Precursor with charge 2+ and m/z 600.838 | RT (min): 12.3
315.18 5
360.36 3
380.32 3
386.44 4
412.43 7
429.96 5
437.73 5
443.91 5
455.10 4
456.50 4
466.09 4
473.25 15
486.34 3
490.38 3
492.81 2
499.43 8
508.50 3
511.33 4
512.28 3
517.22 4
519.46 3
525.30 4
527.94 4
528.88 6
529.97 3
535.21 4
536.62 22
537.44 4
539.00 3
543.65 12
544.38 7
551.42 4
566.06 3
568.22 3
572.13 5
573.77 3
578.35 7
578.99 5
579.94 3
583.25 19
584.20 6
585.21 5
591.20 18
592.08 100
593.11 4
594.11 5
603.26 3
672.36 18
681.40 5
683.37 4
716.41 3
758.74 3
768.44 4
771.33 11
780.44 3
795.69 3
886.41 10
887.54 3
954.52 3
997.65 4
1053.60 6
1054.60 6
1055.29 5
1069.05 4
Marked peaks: 473.25 = y(4); 672.36 = y(6) +AK; 771.33 = y(7) +V; 886.41 = y(8) +D; 543.65 = y(10)++ +AE; 429.96 = b(4); 583.25 = b(6)-NH3 or y(5)-H2O; 592.08 = prec-H2O++; 887.54 = y(8) iso1
Candidates:
#1 NAEDVAKLRGK | 0.99
Mods: none
Bonds covered: 5 of 10
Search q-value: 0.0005
Protein: Small ribosomal subunit protein uS5 (rpsE, A0A2T5IP79)
Measured neutral mass: 1199.661 Da
Order taken from the database: A2-E3, A6-K7, L8-K11

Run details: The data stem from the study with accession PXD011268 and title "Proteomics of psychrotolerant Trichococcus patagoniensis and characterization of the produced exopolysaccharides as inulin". Sample origin: Trichococcus patagoniensis. Sample conditions: strain: DSM 18806T; material: cells; treatment: growth at 30 °C; extract: French press lysate, in-gel tryptic digest; fraction: gel slice d. The proteins had been digested by trypsin. Run on LTQ Orbitrap, fragmented with CID. Expect fragment mass errors of up to 0.5 m/z.